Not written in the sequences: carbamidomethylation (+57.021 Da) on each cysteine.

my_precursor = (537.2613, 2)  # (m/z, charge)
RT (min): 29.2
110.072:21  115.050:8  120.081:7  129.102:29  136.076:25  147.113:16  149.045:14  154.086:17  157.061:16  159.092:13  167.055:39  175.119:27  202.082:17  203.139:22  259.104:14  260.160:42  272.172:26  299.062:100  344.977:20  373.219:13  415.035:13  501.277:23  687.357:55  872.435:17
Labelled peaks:
  159.092 imm W
  175.119 y1
  202.082 b2
  259.104 b3
  272.172 y2
  373.219 y3
  501.277 y4
  687.357 y5
  872.435 y7
Top candidate: SNGQWQTPR (confidence 0.99)
Modified residues: none
Formula: C45H68N16O15
Calculated mass: 1072.5050 Da
Cleavages seen: 7 of 8
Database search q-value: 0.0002
From protein: C3/C5 convertase (C2, A0A3Q2HC43)
Protein's organism: Equus caballus

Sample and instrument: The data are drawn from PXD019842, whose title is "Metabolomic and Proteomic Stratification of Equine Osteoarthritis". Sample origin: Equus caballus. The sample: material: synovial fluid; extract: ProteoMiner depleted. The proteins had been digested by trypsin. What were the spectra measured on? Q Exactive.